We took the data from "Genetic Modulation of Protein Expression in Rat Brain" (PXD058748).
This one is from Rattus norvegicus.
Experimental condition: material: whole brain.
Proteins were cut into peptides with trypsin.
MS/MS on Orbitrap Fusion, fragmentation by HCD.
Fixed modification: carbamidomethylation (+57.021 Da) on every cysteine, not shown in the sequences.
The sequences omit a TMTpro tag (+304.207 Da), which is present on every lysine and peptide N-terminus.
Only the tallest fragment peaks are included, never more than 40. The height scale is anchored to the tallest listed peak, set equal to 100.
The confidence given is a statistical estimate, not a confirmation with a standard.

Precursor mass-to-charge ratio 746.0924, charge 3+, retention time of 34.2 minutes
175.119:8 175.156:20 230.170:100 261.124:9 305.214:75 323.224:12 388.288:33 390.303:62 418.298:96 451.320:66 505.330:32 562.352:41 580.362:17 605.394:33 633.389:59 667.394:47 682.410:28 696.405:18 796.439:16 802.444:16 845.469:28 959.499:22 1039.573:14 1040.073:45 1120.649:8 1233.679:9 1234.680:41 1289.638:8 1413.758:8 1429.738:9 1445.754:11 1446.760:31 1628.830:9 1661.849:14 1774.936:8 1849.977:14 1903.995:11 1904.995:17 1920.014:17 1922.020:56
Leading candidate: ISGAPDKYESEK - confident
Mods: only the fixed ones | Chemical formula: C81[13C]21H165N17[15N]6O31 | Share of listed intensity explained: 54% | Cleavages seen: 10 of 11 | Protein: Myelin-associated glycoprotein (Mag, P07722) | Residues: 564-575
What each peak is:
b(1): 418.298
tag ion: 305.214
y(1): 451.320
a(1): 390.303
b(4): 633.389
y(3): 667.394
b(3): 562.352
a(4): 605.394
b(2): 505.330
b(6): 845.469
y(5): 959.499
y(6)++: 696.405
y(2): 580.362
y(8)++: 802.444
y(4): 796.439